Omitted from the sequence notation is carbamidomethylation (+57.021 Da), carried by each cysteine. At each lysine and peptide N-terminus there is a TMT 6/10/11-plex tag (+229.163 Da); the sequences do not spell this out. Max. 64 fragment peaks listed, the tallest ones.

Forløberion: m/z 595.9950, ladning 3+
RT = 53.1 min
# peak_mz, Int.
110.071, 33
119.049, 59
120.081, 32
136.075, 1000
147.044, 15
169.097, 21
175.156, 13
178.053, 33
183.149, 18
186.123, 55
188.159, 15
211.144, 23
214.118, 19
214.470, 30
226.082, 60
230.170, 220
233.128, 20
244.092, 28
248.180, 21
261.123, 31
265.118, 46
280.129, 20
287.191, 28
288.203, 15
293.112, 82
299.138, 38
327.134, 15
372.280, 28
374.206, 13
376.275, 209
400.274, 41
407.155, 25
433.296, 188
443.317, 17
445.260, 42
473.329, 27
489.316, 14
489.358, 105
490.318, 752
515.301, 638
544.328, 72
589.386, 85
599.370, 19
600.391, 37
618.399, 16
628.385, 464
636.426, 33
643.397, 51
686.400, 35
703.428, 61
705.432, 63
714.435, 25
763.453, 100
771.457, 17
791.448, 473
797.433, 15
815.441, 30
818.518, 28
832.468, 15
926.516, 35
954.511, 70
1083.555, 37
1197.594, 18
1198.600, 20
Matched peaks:
y(1) +K 376.275
y(2) +G 433.296
y(3) +G 490.318
y(4) +V 589.386
y(5) +N 703.428
y(6) +E 832.468
b(1) +G 287.191
b(2) +I 400.274
b(3) +D 515.301
b(4) +I 628.385
b(5) +Y 791.448
b(6) +Y 954.511
b(7) +E 1083.555
b(8) +N 1197.594
y(5)-NH3 686.400
y(6)-NH3 815.441
a(2) 372.280
a(4) 600.391
a(5) 763.453
a(6) 926.516
int. NV-CO 186.123
int. NV 214.118
int. EN-H2O 226.082
int. EN 244.092
int. YE-CO 265.118
int. YE 293.112
int. YY-CO 299.138
int. YY 327.134
int. YEN 407.155
imm Y 136.075
whole tag 230.170
b(8) isotope 1198.600
Putative IDs:
1) GIDIYYENVGGK (0.99)
Mods: only the fixed ones
Formula: C76[13C]8H130N16[15N]2O24
Precursor mass error: -4.6 ppm
Explained intensity: 84%
Bonds covered: 11 of 11
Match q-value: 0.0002
Precursor neutral mass: 1784.963 Da

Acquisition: Protease used: trypsin.